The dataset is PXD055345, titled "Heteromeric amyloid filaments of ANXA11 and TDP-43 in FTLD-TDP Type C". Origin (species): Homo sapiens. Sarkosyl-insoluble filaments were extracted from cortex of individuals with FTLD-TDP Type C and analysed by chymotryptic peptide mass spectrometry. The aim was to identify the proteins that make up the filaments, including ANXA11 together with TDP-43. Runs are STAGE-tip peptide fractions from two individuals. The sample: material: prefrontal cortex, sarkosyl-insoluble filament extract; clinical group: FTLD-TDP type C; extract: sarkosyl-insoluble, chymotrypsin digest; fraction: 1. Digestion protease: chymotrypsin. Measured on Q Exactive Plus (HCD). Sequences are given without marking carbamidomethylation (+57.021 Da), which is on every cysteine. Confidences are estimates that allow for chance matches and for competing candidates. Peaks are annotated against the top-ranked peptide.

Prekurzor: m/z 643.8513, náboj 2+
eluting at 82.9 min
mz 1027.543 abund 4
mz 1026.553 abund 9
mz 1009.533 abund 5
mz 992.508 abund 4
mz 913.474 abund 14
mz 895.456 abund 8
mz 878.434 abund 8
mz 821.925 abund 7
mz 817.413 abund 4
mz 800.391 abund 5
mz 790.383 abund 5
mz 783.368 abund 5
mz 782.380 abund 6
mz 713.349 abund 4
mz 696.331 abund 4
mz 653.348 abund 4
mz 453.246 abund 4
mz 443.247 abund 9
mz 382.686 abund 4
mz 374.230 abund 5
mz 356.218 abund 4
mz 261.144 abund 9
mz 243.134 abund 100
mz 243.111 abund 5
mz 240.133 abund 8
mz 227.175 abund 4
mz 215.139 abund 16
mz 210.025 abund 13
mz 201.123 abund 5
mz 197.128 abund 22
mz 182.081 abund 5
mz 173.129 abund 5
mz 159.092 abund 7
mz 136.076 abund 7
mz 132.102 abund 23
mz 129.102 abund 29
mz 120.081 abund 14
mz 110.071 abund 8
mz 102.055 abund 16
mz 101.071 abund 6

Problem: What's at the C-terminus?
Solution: Leucine or isoleucine, symbol L/I.

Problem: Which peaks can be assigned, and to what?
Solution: 132.102 is y(1), 261.144 is y(2), 374.230 is y(3), 713.349 is b(6), 800.391 is b(7), 913.474 is b(8), 1026.553 is b(9), 243.134 is y(2)-H2O, 356.218 is y(3)-H2O, 240.133 is b(2)-H2O, 453.246 is b(4)-H2O, 696.331 is b(6)-NH3, 782.380 is b(7)-H2O, 783.368 is b(7)-NH3, 895.456 is b(8)-H2O, 1009.533 is b(9)-NH3, 102.055 is a(1), 173.129 is internal-SL-CO, 201.123 is internal-SL, 227.175 is internal-LL, 243.111 is internal-NQ, 443.247 is internal-SLLE, 101.071 is imm(Q)

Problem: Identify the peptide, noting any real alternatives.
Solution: EKNVNQSLLEL
Match confidence: confident, 99%
Lower-ranked matches: none close

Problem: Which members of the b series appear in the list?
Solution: b6, b7, b8 and b9.

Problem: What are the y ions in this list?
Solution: y1, y2 and y3.

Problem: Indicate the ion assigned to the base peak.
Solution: The ion at m/z 243.134 is y(2)-H2O, corresponding to the last 2 residues (EL), charge 1+ after loss of water.